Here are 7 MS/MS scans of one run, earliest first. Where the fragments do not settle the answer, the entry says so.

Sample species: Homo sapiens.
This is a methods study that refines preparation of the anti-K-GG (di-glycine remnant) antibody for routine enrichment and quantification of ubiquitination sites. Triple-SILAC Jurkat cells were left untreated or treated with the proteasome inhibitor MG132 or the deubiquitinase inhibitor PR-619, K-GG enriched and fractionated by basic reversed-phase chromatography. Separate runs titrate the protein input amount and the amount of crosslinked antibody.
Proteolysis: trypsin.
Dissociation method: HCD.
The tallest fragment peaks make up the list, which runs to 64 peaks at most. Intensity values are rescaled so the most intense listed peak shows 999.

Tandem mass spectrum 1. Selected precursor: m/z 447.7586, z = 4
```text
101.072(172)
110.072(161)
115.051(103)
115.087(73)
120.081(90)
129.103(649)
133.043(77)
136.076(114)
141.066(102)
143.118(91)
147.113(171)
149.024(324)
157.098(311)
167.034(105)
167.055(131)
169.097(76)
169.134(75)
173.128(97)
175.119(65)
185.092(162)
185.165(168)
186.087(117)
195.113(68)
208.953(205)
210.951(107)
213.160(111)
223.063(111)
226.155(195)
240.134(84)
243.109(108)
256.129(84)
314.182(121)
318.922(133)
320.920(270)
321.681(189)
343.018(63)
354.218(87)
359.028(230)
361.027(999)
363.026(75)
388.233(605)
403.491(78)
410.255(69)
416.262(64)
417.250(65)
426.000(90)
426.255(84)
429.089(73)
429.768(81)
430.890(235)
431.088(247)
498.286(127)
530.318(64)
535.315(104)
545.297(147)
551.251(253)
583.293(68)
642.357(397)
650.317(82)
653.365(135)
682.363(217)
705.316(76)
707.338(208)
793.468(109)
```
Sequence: SPAVKPAAAPKQPVGGGQK 90%
Explained intensity: 37%
Bond coverage: 9 of 18
Measured neutral mass: 1787.005 Da
Order not fixed by the main ion series: V4-K5, P6-A9, P10-Q12, V14-G15, G16-Q18
Fragment ions: y1-H2O = 129.103; b9-H2O^2 = 388.233; y7 = 642.357; a2 = 157.098; y7^2 = 321.681; Imm-Q = 101.072; y1 = 147.113; b2 = 185.092; y6 = 545.297; y14^2 = 653.365; y10^2 = 498.286; y3-H2O = 314.182; b9 = 793.468; internal-GGQ = 243.109; y17^3 = 535.315; y18^4 = 426.000; b3 = 256.129; internal-PAA = 240.134; y4^2 = 195.113

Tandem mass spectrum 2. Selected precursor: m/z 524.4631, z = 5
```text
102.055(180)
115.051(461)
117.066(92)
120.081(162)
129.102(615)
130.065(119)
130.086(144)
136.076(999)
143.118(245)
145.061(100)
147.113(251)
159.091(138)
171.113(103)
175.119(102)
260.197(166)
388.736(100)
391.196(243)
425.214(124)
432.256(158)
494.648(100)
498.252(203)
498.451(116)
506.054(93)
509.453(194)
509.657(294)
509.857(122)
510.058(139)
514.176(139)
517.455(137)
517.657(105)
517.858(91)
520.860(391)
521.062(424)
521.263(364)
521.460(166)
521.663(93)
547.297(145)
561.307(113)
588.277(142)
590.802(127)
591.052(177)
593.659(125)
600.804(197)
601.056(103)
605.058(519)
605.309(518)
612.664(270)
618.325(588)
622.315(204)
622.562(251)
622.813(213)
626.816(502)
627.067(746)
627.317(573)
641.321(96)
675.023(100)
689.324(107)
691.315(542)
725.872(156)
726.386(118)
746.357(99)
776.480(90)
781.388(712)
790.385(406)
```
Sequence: GGSGSHNWGTVKDELTESPKYIQK 90%
Explained intensity: 34%
Bond coverage: 8 of 23
Measured neutral mass: 2617.279 Da
Order not fixed by the main ion series: S3-W8, T10-K12, D13-L15, T16-E17, P19-Q23
Fragment ions: Imm-Y = 136.076; y1-H2O = 129.102; b2 = 115.051; parent-NH3^5 = 521.062; parent-H2O^5 = 520.860; parent-NH3^5 M+1 = 521.263; y16^3 = 612.664; y1 = 147.113; Imm-E = 102.055; parent-NH3^5 M+2 = 521.460; y7^2 = 432.256; y12^2 = 725.872; y9^2 = 547.297; y1-NH3 = 130.086; Imm-W = 159.091; y15^3 = 593.659; y6^2 = 388.736; parent-NH3^5 M+3 = 521.663; y6 = 776.480

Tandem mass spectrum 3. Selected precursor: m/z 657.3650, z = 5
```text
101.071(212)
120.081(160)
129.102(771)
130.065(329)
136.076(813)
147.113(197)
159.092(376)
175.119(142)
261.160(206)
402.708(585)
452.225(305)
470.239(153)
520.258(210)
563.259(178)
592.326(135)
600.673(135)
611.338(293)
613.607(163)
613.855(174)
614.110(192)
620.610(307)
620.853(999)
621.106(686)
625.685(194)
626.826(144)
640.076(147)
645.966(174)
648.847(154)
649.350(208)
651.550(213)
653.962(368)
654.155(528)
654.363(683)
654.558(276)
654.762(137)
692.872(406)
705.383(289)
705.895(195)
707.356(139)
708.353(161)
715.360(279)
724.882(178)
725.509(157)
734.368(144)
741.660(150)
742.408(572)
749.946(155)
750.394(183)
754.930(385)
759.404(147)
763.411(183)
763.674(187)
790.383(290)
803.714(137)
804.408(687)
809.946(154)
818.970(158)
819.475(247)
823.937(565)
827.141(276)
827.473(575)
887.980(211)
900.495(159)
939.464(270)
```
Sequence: KRSRKESYSVYVYKVLKQVHPDTGISSK 90%
Explained intensity: 46%
Bond coverage: 11 of 27
Measured neutral mass: 3281.789 Da
Order not fixed by the main ion series: K1-V10, K17-H20, T23-S27
Fragment ions: Imm-Y = 136.076; y1-H2O = 129.102; y8 = 804.408; y8^2 = 402.708; b20^3 M+1 = 827.473; b12^2 = 742.408; b13^2 = 823.937; b11^2 = 692.872; y14^2 = 754.930; parent-NH3^5 = 653.962; b10^2 = 611.338; y13^2 = 705.383; b20^3 = 827.141; y15^2 M+1 = 819.475; Imm-Q = 101.071; b14^2 = 887.980; y12^2 M+1 = 649.350; y1 = 147.113; y16^2 = 900.495; y15^2 = 818.970; y12^2 = 648.847; y7 = 707.356; y16^3 = 600.673; y6 = 592.326

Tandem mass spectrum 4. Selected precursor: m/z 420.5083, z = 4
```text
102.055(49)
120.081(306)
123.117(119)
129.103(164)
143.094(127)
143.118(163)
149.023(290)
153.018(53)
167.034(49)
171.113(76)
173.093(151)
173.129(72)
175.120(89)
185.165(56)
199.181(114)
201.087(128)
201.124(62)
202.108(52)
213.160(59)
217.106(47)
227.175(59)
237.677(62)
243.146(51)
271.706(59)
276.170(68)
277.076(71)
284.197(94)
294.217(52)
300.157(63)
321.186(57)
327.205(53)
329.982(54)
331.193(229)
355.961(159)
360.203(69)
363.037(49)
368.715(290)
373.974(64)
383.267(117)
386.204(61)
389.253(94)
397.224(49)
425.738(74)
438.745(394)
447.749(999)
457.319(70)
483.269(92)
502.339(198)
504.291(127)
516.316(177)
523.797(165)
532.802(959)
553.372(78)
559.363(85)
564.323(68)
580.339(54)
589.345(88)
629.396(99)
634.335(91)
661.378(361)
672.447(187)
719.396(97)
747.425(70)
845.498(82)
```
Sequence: FKILLGLGTPRPNPR 99%
Explained intensity: 55%
Bond coverage: 9 of 14
Measured neutral mass: 1678.004 Da
Order not fixed by the main ion series: F1-K2, G8-T9, P10-R11, P12-P14
Fragment ions: y8^2 = 447.749; y10^2 = 532.802; y8-H2O^2 = 438.745; Imm-F = 120.081; y6^2 = 368.715; b4 = 502.339; b6 = 672.447; y10-H2O^2 = 523.797; internal-LG-CO = 143.118; y9^2 = 504.291; internal-IL-CO = 199.181; y6-NH3 = 719.396; internal-LLG = 284.197; b3 = 389.253; y4 = 483.269; y1 = 175.120; y11^2 = 589.345; internal-LG = 171.113; y6-NH3^2 = 360.203; b2 = 276.170; internal-IL = 227.175; y11-H2O^2 = 580.339

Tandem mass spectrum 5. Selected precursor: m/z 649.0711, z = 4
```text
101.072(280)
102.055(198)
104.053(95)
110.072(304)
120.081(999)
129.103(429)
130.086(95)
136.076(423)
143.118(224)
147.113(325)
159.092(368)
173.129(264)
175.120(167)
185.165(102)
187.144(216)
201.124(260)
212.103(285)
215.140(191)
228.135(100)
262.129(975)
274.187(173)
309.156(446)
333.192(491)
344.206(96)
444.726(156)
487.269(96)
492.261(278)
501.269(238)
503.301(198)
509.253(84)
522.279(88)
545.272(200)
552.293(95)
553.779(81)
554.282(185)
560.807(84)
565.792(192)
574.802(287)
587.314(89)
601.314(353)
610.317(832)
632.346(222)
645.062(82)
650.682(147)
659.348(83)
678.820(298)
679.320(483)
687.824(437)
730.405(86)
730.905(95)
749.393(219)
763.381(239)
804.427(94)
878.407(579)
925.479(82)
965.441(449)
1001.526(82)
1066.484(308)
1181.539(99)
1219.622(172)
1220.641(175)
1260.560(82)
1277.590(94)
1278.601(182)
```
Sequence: HKFM(ox)VQTIFAPPNTSDMEAVWK 99%
Explained intensity: 69%
Bond coverage: 13 of 21
Measured neutral mass: 2592.255 Da
Order not fixed by the main ion series: H1-T7, P12-N13, A19-V20
Fragment ions: Imm-F = 120.081; b10^2 = 610.317; y7 = 878.407; y2 = 333.192; y12-NH3^2 = 679.320; y8 = 965.441; internal-PPN = 309.156; y12^2 = 687.824; y1-H2O = 129.103; Imm-W = 159.092; b10-H2O^2 = 601.314; y1 = 147.113; y9 = 1066.484; Imm-H = 110.072; y12-H2O^2 = 678.820; b9^2 = 574.802; internal-PN = 212.103; Imm-Q = 101.072; b8-H2O^2 = 492.261; y6 = 763.381; b8^2 = 501.269; y5 = 632.346; internal-TI-CO = 187.144; y4 = 503.301; Imm-E = 102.055; b9-H2O^2 = 565.792; internal-TI = 215.140; b10 = 1219.622; b7^2 = 444.726; internal-VQ = 228.135; y1-NH3 = 130.086; Imm-M = 104.053; y11 = 1277.590; internal-KFM(ox)V = 522.279; b8 = 1001.526; y11-NH3 = 1260.560

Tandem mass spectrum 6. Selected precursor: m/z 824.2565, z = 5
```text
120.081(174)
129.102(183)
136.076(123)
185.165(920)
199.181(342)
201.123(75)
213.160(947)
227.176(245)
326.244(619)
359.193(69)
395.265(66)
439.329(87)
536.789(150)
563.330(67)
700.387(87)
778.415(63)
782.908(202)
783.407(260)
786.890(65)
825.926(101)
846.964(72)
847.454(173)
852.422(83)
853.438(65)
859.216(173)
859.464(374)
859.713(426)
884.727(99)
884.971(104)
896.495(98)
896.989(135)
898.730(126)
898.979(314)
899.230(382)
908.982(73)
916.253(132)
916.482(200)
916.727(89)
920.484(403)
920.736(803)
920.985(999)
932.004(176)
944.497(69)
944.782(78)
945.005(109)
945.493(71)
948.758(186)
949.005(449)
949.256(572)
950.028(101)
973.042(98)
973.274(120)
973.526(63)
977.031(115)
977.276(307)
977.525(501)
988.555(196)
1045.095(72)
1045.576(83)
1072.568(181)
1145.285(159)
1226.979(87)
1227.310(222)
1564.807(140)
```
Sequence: VILLSGTPAMSRPAELYTQIIAVKPTFFPQFHAFGLR 90%
Explained intensity: 38%
Bond coverage: 15 of 36
Measured neutral mass: 4116.246 Da
Order not fixed by the main ion series: V1-I2, S5-T7, P8-M10, S11-Q19, P25-F28, P29-Q30, A33-R37
Fragment ions: b2 = 213.160; a2 = 185.165; b3 = 326.244; y13^2 M+1 = 783.407; y33^3 M+1 = 1227.310; y13^2 = 782.908; y17^2 = 988.555; y9 = 1072.568; y16^2 = 932.004; Imm-F = 120.081; y7 = 847.454; y30^3 = 1145.285; y9^2 = 536.789; y13 = 1564.807; y15^2 M+1 = 896.989; Imm-Y = 136.076; y15^2 = 896.495; b4 = 439.329; y33^3 = 1226.979; y6 = 700.387; y27^3 = 1045.576; y14^2 = 846.964; y18^2 = 1045.095; internal-LSGT = 359.193; y5 = 563.330

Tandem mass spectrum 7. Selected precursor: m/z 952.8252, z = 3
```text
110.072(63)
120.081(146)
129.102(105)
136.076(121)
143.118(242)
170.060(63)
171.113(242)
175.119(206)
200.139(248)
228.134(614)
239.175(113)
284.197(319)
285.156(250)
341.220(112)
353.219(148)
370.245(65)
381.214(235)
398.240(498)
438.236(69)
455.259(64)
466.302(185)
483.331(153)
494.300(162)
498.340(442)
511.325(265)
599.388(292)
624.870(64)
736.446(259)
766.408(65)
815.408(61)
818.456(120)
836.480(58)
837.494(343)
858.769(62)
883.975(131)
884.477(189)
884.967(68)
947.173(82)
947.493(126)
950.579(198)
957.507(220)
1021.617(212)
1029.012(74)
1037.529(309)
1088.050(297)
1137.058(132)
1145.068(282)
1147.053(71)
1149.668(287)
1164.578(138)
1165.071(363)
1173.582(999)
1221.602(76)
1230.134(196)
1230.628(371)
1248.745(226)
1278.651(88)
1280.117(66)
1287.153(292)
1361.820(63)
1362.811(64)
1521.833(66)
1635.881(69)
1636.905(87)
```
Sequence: GLINLGNTC(cam)FMNC(cam)IVQALTHTPLLR 70% / GLINLGNTC(cam)FMNC(cam)IVQALTHTPILR 30%
Measured neutral mass: 2855.454 Da
Fragment ions (best match): y20^2 = 1173.582; internal-IN = 228.134; b4 = 398.240; y4 = 498.340; y20-NH3^2 = 1165.071; y7 = 837.494; b3 = 284.197; y17^2 = 1037.529; y18^2 = 1088.050; y5 = 599.388; y22^2 = 1287.153; y10 = 1149.668; y19^2 = 1145.068; b5 = 511.325; y6 = 736.446; internal-NLG = 285.156; internal-IN-CO = 200.139; a2 = 143.118; b2 = 171.113; b4-NH3 = 381.214; y11 = 1248.745; y16^2 = 957.507; y9 = 1021.617; y1 = 175.119; y8 = 950.579; y15^2 M+1 = 884.477; b5-NH3 = 494.300; a5 = 483.331; Imm-F = 120.081; y20-H2O^2 = 1164.578; y15^2 = 883.975; y14^2 = 818.456; internal-LIN = 341.220; y21-NH3^2 = 1221.602; y17-NH3^2 = 1029.012; a4 = 370.245; b8-NH3 = 766.408; y12 M+1 = 1362.811; y11^2 = 624.870; y12 = 1361.820; Imm-H = 110.072